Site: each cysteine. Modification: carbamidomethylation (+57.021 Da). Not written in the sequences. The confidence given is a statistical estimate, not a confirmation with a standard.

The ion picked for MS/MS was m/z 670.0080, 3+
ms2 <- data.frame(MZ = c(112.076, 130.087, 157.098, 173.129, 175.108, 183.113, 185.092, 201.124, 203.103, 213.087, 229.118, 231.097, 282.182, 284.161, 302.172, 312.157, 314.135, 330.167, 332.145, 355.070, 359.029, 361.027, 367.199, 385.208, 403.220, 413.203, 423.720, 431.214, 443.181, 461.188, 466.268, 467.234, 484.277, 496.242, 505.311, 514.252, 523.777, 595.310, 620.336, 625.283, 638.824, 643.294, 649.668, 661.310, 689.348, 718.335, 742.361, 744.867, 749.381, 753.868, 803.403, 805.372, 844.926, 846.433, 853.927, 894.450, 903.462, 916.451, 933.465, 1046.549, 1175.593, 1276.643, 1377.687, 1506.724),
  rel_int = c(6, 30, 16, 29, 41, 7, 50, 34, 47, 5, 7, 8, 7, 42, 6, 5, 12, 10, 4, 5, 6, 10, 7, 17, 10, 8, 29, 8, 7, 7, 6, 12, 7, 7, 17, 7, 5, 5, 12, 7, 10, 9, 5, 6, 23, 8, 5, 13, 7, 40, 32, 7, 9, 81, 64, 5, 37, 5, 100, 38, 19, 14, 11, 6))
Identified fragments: 505.311 [y4], 620.336 [y5 +D], 749.381 [y6 +E], 846.433 [y7 +P], 423.720 [y7²⁺], 933.465 [y8 +S], 467.234 [y8²⁺], 1046.549 [y9 +I], 523.777 [y9²⁺], 1175.593 [y10 +E], 1276.643 [y11 +T], 638.824 [y11²⁺], 1377.687 [y12 +T], 689.348 [y12²⁺], 1506.724 [y13 +E], 753.868 [y13²⁺], 803.403 [y14²⁺ +V], 853.927 [y15²⁺ +T], 903.462 [y16²⁺ +V], 203.103 [b2 +TT], 302.172 [b3 +V], 403.220 [b4 +T], 130.087 [y1-NH3], 744.867 [y13-H2O²⁺], 844.926 [y15-H2O²⁺], 894.450 [y16-H2O²⁺], 185.092 [b2-H2O], 284.161 [b3-H2O], 385.208 [b4-H2O], 484.277 [b5-H2O], 175.108 [a2], 173.129 [int(TV-CO)], 183.113 [int(TV-H2O)], 201.124 [int(TV)], 213.087 [int(ET-H2O)], 229.118 [int(VE)], 231.097 [int(ET)], 312.157 [int(TVE-H2O)], 314.135 [int(SPE)], 330.167 [int(TVE)], 332.145 [int(ETT)], 431.214 [int(TVET)], 443.181 [int(PEDT)], 461.188 [int(ETTE)]
Likeliest peptide: TTVTVETTEISPEDTTRK [99%]
PTMs: none | Elemental formula: C83H142N22O35 | Organism: Homo sapiens | Observed mass: 2007.002 Da

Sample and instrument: Organism(s): Homo sapiens. The fragments were produced by HCD.